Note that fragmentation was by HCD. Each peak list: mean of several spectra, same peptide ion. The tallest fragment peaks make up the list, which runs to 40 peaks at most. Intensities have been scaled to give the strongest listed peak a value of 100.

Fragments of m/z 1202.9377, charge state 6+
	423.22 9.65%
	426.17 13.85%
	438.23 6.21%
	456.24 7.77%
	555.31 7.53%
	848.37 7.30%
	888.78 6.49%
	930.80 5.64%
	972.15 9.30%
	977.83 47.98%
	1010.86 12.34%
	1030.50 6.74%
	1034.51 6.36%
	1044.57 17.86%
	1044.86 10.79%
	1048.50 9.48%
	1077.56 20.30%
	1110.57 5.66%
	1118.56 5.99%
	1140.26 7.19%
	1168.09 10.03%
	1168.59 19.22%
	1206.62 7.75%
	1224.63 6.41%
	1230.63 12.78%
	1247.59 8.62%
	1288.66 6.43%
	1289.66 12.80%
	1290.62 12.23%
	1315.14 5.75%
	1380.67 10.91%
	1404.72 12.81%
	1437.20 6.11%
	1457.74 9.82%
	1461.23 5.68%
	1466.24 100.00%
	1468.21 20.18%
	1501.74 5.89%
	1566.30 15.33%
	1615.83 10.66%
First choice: DYFPEPVTVSWNSGALTSGVHTFPAVLQ[Deamidated]SSGLYSLSSVVTVPSSSLGTQTYIC[Carbamidomethyl]NVNHKPSNTKVDKR
Chance of being right: 0.35
Alternative assignments: DYFPEPVTVSWN[Deamidated]SGALTSGVHTFPAVLQSSGLYSLSSVVTVPSSSLGTQTYIC[Carbamidomethyl]NVNHKPSNTKVDKR (0.25)
Fragment annotation (best match): 423.22: internal PEPV, 426.17: b3+, 848.37: b7+, 977.83: y26+++, 1010.86: y27+++, 1030.50: b9-H2O+, 1044.57: y9+, 1048.50: b9+, 1077.56: y29+++, 1110.57: y30+++, 1168.59: y32+++, 1230.63: y21++, 1289.66: y35+++, 1380.67: b26++, 1437.20: b27++, 1457.74: y26-NH3++, 1466.24: y26++, 1501.74: b28++, 1566.30: y28++, 1615.83: y29++